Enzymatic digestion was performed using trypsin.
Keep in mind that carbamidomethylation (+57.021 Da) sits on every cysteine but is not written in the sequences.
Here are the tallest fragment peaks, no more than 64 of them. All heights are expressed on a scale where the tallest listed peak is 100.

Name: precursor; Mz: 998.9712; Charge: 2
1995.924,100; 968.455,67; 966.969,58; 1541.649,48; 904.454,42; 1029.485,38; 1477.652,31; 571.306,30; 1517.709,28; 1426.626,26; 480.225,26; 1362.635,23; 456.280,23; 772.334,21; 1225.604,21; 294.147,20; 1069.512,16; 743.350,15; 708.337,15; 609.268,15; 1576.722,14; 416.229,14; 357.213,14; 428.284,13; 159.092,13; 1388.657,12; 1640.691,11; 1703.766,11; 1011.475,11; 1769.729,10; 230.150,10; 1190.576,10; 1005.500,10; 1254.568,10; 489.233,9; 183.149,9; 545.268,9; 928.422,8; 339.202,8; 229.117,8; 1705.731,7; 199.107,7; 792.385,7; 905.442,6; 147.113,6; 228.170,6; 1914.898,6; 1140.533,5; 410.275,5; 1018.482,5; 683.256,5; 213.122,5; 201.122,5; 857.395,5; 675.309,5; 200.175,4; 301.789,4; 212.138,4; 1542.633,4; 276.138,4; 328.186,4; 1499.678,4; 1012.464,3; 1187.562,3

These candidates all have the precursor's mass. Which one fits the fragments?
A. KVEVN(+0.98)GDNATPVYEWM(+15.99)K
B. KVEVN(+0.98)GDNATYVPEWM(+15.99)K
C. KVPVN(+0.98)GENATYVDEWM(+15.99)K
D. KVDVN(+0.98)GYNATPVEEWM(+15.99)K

Best fit: A

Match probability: 0.99
Assigned peaks:
147.113  y1
159.092  imm(W)
199.107  TP internal
200.175  a2
201.122  VE-28 internal
228.170  b2
229.117  VE internal
230.150  y2-64
276.138  y2-18
294.147  y2
328.186  VEV internal
339.202  b3-18
357.213  b3
416.229  y3-64
428.284  a4
456.280  b4
480.225  y3
489.233  PVYE internal
545.268  y4-64
571.306  b5
609.268  y4
675.309  PVYEW internal
708.337  y5-64
743.350  b7
772.334  y5
857.395  b8
904.454  y7-64
928.422  b9
966.969  precursor-64^2
968.455  y7
1005.500  y8-64
1011.475  b10-18
1012.464  b10-17
1029.485  b10
1069.512  y8
1140.533  y9
1190.576  y10-64
1225.604  b12
1254.568  y10
1362.635  y12-64
1388.657  b13
1426.626  y12
1477.652  y13-64
1499.678  b14-18
1517.709  b14
1541.649  y13
1576.722  y14-64
1703.766  b15